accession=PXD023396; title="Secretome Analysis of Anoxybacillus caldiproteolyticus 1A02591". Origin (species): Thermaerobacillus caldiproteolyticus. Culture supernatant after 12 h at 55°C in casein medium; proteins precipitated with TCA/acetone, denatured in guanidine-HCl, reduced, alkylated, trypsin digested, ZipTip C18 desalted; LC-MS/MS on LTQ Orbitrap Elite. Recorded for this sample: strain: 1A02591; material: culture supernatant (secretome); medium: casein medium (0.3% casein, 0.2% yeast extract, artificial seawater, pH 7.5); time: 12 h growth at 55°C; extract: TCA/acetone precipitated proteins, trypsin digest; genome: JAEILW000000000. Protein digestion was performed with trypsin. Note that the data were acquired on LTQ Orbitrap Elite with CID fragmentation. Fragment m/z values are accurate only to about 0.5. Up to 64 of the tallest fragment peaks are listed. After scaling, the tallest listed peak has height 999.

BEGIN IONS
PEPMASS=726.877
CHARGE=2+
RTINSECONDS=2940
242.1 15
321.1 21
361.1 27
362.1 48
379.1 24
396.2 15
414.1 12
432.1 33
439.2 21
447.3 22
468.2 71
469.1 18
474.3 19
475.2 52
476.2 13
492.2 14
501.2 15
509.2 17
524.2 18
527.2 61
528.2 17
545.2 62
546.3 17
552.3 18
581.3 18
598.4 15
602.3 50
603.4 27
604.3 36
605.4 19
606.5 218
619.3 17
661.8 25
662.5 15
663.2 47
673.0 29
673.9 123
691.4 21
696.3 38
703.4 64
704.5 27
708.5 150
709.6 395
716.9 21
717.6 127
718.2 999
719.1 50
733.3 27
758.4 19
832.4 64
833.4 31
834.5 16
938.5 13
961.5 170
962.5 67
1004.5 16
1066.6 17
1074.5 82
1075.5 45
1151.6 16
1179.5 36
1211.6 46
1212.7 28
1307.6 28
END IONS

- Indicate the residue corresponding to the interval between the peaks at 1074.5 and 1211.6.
  A difference of 137.1 is observed; it matches histidine (H), residue mass 137.1.

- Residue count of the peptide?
  Its length is 12 residues.

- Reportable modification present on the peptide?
  No, none to report.

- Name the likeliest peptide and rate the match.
  QLHIEETGLQER (confident, 99%)

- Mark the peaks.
    718.2 precursor-H2O++
  606.5 y10++
  961.5 y8
  1074.5 y9
  962.5 y8 13C
  832.4 y7
  703.4 y6
  545.2 y4
  527.2 y4-H2O
  475.2 b4-NH3
  602.3 y5
  362.1 b3-NH3
  1211.6 y10
  1075.5 y9 13C
  604.3 b5-NH3
  432.1 y3
  1307.6 y11-NH3
  1212.7 y10 13C
  704.5 y6 13C
  361.1 b3-H2O
  733.3 b6-NH3
  379.1 b3
  605.4 b5-NH3 13C
  546.3 y4 13C
  476.2 b4-NH3 13C

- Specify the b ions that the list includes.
  b3.

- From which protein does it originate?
  UDP-N-acetyl-D-mannosaminuronic acid dehydrogenase (HNR31_001327, A0A7V9Z5R6), residues 45 to 56.